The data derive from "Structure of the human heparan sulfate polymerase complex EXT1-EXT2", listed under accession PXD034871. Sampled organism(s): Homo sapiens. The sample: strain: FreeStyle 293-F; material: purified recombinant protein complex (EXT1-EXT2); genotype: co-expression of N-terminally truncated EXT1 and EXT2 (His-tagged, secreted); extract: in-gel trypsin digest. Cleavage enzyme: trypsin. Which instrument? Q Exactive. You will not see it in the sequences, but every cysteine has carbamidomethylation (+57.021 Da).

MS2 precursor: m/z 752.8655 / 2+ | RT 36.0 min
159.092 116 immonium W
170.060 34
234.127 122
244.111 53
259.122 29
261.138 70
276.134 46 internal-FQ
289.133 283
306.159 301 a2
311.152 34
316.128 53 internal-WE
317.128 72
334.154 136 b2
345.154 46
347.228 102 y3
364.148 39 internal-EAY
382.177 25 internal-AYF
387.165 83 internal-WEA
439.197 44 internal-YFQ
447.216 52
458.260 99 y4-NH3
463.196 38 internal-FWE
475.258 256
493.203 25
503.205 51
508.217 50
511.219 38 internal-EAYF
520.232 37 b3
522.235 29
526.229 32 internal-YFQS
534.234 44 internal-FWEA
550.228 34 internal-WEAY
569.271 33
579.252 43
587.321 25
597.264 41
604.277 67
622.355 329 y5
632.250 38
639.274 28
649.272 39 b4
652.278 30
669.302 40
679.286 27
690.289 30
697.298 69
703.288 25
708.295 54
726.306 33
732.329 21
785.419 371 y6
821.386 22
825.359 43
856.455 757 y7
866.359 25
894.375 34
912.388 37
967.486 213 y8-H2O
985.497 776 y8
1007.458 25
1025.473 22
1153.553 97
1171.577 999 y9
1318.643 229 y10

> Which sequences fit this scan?
WFWEAYFQSIK (confidence 0.99)

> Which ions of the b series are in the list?
b2, b3 and b4.